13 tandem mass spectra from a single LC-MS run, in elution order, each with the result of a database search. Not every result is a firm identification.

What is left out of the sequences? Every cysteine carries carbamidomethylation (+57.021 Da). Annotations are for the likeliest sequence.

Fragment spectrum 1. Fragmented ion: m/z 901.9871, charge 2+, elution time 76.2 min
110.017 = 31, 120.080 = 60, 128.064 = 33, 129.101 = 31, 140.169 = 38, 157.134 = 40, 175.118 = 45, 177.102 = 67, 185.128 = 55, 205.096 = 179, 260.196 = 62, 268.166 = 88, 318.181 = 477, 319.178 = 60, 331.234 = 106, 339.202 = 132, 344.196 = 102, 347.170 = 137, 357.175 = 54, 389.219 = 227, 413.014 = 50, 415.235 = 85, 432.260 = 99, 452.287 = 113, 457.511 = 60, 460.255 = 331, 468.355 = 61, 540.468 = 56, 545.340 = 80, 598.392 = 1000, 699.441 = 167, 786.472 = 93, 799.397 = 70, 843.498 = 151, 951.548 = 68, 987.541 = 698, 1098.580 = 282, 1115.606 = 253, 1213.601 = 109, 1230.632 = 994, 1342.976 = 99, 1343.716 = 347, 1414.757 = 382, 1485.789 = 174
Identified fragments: 598.392 is y5; 1230.632 is y12; 987.541 is y10; 318.181 is b3; 1414.757 is y14; 1343.716 is y13; 460.255 is b5; 1098.580 is y11-NH3; 1115.606 is y11; 389.219 is b4; 205.096 is b2; 1485.789 is y15; 699.441 is y6; 843.498 is y8; 339.202 is int(PK(+42.01)A); 452.287 is int(PK(+42.01)AL); 1213.601 is y12-NH3; 331.234 is y3; 432.260 is a5; 786.472 is y7; 268.166 is int(PK(+42.01)); 799.397 is b8-NH3; 177.102 is a2; 260.196 is y2; 120.080 is Imm-F; 185.128 is int(IA); 357.175 is int(LDQ); 157.134 is int(IA-CO); 129.101 is y1-H2O
ID: GFIAALDQSGGSTPK(+42.01)ALK, probability 0.90

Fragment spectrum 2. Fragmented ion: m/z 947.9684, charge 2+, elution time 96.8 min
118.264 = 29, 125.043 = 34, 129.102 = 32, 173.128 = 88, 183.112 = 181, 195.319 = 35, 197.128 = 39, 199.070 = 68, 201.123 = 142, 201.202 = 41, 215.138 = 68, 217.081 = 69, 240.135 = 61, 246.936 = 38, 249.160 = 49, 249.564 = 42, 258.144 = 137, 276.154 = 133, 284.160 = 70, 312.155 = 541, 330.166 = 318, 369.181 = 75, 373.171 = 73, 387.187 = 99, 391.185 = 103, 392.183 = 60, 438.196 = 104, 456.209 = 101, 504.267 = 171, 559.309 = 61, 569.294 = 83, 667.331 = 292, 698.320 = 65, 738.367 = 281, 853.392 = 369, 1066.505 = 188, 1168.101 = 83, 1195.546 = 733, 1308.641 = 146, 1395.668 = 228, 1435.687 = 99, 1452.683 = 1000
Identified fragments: 1452.683 is y13; 1195.546 is y10; 312.155 is b3-H2O; 853.392 is y7; 330.166 is b3; 667.331 is y5; 738.367 is y6; 1395.668 is y12; 1066.505 is y9; 183.112 is b2-H2O; 504.267 is y4; 1308.641 is y11; 201.123 is b2; 258.144 is y2-H2O; 276.154 is y2; 391.185 is y3; 387.187 is int(SEIG); 173.128 is a2; 569.294 is b6-H2O; 373.171 is y3-H2O; 217.081 is int(SE); 199.070 is int(SE-H2O); 392.183 is int(YLD); 129.102 is y1-H2O
ID: LSEIGSIENVDAYLDEK, probability 0.99

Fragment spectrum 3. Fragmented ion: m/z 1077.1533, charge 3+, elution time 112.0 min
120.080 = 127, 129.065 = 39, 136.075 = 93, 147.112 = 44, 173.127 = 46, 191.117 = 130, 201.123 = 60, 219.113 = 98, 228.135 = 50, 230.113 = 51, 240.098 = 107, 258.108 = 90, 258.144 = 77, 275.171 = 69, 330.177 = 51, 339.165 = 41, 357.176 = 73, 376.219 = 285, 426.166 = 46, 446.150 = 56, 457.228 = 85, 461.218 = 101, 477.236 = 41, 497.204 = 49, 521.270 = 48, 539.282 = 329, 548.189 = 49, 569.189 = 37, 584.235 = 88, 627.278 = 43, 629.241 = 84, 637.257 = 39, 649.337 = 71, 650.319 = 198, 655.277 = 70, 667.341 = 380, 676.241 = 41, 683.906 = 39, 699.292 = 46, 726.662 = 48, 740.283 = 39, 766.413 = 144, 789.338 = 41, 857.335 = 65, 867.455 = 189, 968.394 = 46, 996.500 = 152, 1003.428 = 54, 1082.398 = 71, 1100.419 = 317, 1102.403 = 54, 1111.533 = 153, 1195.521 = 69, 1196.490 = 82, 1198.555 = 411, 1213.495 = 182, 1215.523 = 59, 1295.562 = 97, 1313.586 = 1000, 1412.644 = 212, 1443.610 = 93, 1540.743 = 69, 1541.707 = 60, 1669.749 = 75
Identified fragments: 1313.586 is y11; 1198.555 is y10; 667.341 is y5; 539.282 is y4; 1100.419 is b10; 376.219 is y3; 1412.644 is y12; 650.319 is y5-NH3; 867.455 is y7; 1213.495 is b11; 1111.533 is y9; 996.500 is y8; 766.413 is y6; 191.117 is a2; 120.080 is Imm-F; 240.098 is int(EQ-H2O); 219.113 is b2; 1295.562 is y11-H2O; 1443.610 is b13-H2O; 136.075 is Imm-Y; 258.108 is int(EQ); 584.235 is b5; 1196.490 is b11-NH3; 258.144 is y2-NH3; 1669.749 is y14; 357.176 is int(QDI); 1082.398 is b10-H2O; 649.337 is y5-H2O; 655.277 is b6; 1540.743 is y13; 275.171 is y2; 857.335 is b8; 201.123 is int(TV); 446.150 is int(SDQD); 230.113 is int(TQ); 228.135 is int(QV); 497.204 is b4; 521.270 is y4-H2O; 426.166 is int(FYD); 173.127 is int(TV-CO); 147.112 is y1; 627.278 is a6; 477.236 is int(DIFT); 637.257 is b6-H2O
ID: AFYDSASDQDIFTVEQVDSDETVQYTQK, probability 0.99

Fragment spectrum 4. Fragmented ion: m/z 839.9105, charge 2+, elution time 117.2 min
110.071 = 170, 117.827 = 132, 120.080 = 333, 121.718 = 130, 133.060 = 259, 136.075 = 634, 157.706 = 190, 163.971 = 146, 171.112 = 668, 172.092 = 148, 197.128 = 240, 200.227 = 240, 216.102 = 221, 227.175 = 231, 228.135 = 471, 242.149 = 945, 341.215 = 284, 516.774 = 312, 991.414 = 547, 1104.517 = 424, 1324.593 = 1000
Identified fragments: 1324.593 is y10; 242.149 is b3; 171.112 is b2; 136.075 is Imm-Y; 991.414 is y7; 120.080 is Imm-F
ID: LGALGYLDW(+31.99)SYFNK, probability 0.35; else something unlisted, probability 0.65

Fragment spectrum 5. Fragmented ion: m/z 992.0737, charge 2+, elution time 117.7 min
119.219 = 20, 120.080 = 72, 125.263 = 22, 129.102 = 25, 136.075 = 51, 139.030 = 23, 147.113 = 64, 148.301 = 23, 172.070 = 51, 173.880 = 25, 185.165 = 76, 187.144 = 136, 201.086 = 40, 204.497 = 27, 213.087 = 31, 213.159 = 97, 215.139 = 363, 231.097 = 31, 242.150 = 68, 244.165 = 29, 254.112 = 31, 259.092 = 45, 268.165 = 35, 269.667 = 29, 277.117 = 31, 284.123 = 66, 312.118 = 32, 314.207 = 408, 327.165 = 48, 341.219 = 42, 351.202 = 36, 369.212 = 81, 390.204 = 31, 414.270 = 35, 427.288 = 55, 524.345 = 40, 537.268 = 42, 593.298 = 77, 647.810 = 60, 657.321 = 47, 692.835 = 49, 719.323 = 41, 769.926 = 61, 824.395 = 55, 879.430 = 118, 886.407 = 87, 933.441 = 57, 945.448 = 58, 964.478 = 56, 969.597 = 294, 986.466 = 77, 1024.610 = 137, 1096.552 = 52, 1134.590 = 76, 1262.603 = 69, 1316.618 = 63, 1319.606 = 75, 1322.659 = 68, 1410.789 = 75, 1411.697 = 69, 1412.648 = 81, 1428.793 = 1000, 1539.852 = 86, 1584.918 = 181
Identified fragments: 1428.793 is y14; 314.207 is b3; 215.139 is b2; 969.597 is y9; 187.144 is a2; 213.159 is int(IV); 185.165 is int(IV-CO); 1410.789 is y14-H2O; 242.150 is int(IQ); 147.113 is y1; 769.926 is y15-H2O²⁺; 427.288 is b4; 341.219 is int(VIQ); 524.345 is int(PLSLL); 129.102 is y1-H2O
ID: TIVIQPSSSTPLSLLEVAK, probability 0.70; else something unlisted, probability 0.30

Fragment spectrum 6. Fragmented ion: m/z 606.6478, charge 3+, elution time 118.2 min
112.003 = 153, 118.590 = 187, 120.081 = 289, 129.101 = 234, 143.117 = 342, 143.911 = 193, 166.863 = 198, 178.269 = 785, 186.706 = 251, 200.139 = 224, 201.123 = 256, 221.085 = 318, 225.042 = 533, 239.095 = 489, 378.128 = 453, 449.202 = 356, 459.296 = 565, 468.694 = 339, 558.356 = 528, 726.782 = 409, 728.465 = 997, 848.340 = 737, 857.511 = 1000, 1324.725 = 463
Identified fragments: 857.511 is y8; 728.465 is y7; 848.340 is b7; 459.296 is y4; 558.356 is y5; 1324.725 is y12-NH3; 378.128 is b3; 143.117 is Imm-K(ac); 120.081 is Imm-F; 201.123 is y2-NH3; 129.101 is y1-H2O; 200.139 is y2-H2O
ID: FDDVQQDIEAVVK(+42.01)AAK, probability 0.40; else something unlisted, probability 0.60

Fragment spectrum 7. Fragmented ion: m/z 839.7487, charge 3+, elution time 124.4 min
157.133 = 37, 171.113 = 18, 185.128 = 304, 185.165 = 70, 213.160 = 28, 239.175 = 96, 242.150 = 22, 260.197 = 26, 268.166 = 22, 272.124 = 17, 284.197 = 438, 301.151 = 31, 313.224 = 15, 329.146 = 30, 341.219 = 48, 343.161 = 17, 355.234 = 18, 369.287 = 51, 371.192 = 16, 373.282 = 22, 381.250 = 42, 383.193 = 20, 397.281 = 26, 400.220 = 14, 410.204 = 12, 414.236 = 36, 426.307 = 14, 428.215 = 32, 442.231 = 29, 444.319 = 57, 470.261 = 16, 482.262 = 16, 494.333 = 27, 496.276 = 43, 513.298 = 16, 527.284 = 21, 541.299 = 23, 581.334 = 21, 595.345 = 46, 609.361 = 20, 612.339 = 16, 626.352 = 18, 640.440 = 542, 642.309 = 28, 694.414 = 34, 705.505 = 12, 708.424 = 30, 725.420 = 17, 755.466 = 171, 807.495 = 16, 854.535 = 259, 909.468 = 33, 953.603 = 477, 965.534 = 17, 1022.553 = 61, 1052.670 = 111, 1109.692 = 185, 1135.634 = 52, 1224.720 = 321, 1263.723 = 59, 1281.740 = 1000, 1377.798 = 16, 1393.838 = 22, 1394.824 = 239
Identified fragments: no ion series assigned
ID: no peptide assigned

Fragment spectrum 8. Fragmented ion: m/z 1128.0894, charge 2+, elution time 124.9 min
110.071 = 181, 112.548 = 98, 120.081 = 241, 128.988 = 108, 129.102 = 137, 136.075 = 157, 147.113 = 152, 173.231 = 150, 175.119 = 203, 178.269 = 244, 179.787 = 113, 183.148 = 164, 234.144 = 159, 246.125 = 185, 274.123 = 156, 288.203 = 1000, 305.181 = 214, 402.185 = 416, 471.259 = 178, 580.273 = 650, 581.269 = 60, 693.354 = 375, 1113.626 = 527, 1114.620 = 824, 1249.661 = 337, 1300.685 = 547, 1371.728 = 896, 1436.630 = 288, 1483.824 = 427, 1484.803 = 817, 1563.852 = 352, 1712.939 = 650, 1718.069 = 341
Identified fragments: 288.203 is y2; 1113.626 is y10; 1483.824 is y14; 402.185 is b3; 175.119 is y1; 246.125 is a2; 274.123 is b2
ID: CLQAADILAADGINVEVVDLR, probability 0.90

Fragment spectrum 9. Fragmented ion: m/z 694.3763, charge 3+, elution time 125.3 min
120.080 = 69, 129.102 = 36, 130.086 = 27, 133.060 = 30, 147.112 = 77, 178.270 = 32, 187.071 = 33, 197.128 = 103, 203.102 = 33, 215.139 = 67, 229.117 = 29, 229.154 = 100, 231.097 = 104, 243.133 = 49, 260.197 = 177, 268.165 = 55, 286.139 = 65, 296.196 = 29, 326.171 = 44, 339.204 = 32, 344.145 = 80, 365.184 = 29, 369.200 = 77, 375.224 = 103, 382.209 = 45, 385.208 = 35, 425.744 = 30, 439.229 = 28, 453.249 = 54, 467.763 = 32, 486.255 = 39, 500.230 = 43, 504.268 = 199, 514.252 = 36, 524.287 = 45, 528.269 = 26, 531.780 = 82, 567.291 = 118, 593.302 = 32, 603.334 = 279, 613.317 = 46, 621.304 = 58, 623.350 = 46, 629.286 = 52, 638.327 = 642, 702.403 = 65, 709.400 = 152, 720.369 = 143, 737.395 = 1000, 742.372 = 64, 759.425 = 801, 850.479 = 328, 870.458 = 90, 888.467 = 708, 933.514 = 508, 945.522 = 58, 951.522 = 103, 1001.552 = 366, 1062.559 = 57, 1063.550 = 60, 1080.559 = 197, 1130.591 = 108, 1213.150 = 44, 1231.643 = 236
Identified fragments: 737.395 is b7; 759.425 is y7; 888.467 is y8; 638.327 is b6; 933.514 is b9-H2O; 1001.552 is y9; 850.479 is b8; 603.334 is y5; 1231.643 is y11; 504.268 is y4; 1080.559 is b10; 260.197 is y2; 709.400 is a7; 720.369 is b7-NH3; 567.291 is b5; 1130.591 is y10; 231.097 is int(TE); 375.224 is y3; 951.522 is b9; 197.128 is int(IT-H2O); 870.458 is y8-H2O; 531.780 is b10-H2O²⁺; 344.145 is int(VED); 369.200 is b7²⁺; 147.112 is y1; 215.139 is int(IT); 286.139 is int(EGV); 702.403 is y6; 1063.550 is b10-NH3; 621.304 is b6-NH3; 1062.559 is b10-H2O; 243.133 is int(EI); 382.209 is b3; 486.255 is y4-H2O; 129.102 is y1-H2O; 385.208 is int(EGVV); 187.071 is int(EG); 203.102 is int(TE-CO); 425.744 is b8²⁺; 229.117 is int(VE); 365.184 is b3-NH3; 439.229 is b4; 130.086 is y1-NH3
ID: (+42.01)-NPKGQAVITEIEGVVEDIK, probability 0.60; else NPK(+42.01)GQAVITEIEGVVEDIK, probability 0.15; else something unlisted, probability 0.25

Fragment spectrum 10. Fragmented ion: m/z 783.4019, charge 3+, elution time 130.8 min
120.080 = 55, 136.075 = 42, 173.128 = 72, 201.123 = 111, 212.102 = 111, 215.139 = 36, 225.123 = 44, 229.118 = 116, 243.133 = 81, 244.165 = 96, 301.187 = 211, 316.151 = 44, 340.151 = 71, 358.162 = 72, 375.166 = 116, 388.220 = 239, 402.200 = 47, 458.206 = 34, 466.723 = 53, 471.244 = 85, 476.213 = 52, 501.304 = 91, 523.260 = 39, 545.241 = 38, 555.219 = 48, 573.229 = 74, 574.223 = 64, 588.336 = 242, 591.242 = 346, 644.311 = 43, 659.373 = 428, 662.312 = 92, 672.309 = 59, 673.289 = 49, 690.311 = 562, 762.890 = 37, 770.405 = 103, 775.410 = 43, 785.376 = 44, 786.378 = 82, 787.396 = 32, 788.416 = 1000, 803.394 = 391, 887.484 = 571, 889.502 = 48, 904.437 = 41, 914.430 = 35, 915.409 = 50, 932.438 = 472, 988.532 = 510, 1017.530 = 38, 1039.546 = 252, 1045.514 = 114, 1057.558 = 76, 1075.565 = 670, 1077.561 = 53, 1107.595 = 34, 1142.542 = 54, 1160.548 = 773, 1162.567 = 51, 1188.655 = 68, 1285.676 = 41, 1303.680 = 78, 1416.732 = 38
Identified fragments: 788.416 is y8; 1160.548 is b10; 1075.565 is y11; 887.484 is y9; 690.311 is b6; 988.532 is y10; 932.438 is b8; 659.373 is y7; 803.394 is b7; 591.242 is b5; 588.336 is y6; 388.220 is y4; 301.187 is y3; 229.118 is int(LD); 375.166 is b3; 1045.514 is b9; 201.123 is int(LS); 212.102 is b2; 770.405 is y8-H2O; 244.165 is y2; 662.312 is a6; 501.304 is y5; 471.244 is int(IELD); 243.133 is int(IE); 1303.680 is y13; 1057.558 is y11-H2O; 573.229 is b5-H2O; 173.128 is int(LS-CO); 358.162 is int(ELD); 340.151 is int(ELD-H2O); 1188.655 is y12; 1142.542 is b10-H2O; 476.213 is b4; 915.409 is b8-NH3; 673.289 is b6-NH3; 316.151 is int(TDV); 225.123 is int(IE-H2O); 136.075 is Imm-Y; 904.437 is a8; 1285.676 is y13-H2O; 1017.530 is a9; 215.139 is int(IE-CO); 914.430 is b8-H2O; 458.206 is b4-H2O
ID: PNYTDVIELDLSTVEASLSGPK, probability 0.99

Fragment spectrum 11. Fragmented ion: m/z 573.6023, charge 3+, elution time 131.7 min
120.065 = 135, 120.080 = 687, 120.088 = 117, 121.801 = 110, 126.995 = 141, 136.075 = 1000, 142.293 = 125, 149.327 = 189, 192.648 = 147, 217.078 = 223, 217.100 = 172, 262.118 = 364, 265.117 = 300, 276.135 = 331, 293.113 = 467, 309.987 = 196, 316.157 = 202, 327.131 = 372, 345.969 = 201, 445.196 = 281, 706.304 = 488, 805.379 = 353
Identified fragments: 136.075 is Imm-Y; 120.080 is Imm-F; 706.304 is b6; 293.113 is int(YE); 262.118 is b2; 805.379 is b7; 276.135 is int(FQ); 265.117 is int(YE-CO); 445.196 is int(VSEE); 217.078 is y2-NH3; 120.065 is y1
ID: FNVSEEVYEIFQNT, probability 0.85; else something unlisted, probability 0.15

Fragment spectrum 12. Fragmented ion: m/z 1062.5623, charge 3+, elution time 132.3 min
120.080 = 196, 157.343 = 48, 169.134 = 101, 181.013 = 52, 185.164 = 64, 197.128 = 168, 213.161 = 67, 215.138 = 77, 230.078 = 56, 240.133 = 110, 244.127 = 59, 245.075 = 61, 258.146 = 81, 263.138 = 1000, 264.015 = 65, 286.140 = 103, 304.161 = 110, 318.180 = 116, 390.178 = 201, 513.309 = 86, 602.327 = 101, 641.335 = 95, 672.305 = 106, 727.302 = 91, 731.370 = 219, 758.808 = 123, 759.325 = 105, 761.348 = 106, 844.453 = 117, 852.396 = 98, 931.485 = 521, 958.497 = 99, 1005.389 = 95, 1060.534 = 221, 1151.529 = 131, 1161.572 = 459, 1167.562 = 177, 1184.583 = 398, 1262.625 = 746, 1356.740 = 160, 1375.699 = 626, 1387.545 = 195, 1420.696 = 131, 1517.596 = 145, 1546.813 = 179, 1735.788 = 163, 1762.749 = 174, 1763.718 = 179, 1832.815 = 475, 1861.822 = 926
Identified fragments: 1262.625 is y11; 1375.699 is y12; 931.485 is y8; 1161.572 is y10; 1184.583 is b11; 1060.534 is y9; 731.370 is y6; 120.080 is Imm-F; 1167.562 is b11-NH3; 197.128 is int(VP); 844.453 is y7; 318.180 is int(IFG); 304.161 is y2; 286.140 is b3; 602.327 is y5; 169.134 is int(VP-CO); 641.335 is b12²⁺; 513.309 is b5; 258.146 is a3; 215.138 is int(LT); 213.161 is int(VI); 185.164 is int(VI-CO); 230.078 is int(ND)
ID: (+42.01)-GVSKVNDQTNVPVIFGILTTESIEQAVER, probability 0.20; else GVSK(+42.01)VNDQTNVPVIFGILTTESIEQAVER, probability 0.15; else something unlisted, probability 0.65

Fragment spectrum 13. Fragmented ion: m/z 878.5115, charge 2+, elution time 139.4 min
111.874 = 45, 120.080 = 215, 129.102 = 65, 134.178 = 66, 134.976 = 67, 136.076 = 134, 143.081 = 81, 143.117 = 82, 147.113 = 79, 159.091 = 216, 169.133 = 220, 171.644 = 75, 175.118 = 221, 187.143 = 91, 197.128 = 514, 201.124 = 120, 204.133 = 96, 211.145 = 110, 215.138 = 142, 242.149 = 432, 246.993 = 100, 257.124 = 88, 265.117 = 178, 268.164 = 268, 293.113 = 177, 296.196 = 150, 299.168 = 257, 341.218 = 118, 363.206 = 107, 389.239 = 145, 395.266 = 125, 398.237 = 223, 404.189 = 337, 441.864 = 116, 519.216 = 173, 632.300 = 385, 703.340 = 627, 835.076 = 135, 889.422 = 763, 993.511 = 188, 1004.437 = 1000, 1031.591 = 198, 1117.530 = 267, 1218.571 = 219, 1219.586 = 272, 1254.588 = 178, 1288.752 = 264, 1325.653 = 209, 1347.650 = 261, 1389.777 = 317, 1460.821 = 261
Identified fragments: no ion series assigned
ID: unassigned

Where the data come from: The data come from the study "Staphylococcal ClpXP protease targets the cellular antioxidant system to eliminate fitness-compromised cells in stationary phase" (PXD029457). Sampled organism(s): Staphylococcus aureus. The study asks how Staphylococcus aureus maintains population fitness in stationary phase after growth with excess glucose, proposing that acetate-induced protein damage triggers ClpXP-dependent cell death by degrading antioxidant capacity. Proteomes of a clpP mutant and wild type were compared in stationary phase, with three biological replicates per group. Proteolytic enzyme: trypsin. Spectra were acquired on Orbitrap Fusion Lumos.